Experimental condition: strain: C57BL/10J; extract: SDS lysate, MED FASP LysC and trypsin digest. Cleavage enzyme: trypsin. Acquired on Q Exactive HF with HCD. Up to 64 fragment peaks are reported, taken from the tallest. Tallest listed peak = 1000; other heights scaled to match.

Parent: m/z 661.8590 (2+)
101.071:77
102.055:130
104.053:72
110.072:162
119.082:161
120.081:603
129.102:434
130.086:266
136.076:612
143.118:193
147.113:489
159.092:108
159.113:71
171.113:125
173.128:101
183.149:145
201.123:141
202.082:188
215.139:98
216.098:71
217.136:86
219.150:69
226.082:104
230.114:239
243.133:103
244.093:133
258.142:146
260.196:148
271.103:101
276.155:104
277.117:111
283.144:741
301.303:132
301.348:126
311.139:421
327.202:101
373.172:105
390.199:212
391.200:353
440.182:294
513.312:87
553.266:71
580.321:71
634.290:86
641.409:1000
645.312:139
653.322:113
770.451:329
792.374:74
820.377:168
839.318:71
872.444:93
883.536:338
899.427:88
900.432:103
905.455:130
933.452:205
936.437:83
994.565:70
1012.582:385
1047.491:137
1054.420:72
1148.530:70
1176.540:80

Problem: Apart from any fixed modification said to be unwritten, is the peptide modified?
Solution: Nope.

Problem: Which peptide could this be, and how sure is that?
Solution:
1) YFELEPLARGK, confident

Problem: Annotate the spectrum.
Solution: 147.113 y1 | 641.409 y6 | 770.451 y7 | 883.536 y8 | 1012.582 y9 | 580.321 y10^2+ | 311.139 b2 | 440.182 b3 | 553.266 b4 | 129.102 y1-H2O | 130.086 y1-NH3 | 994.565 y9-H2O | 283.144 a2 | 215.139 internal EL-CO | 243.133 internal EL | 277.117 internal FE | 102.055 imm(E) | 120.081 imm(F) | 136.076 imm(Y)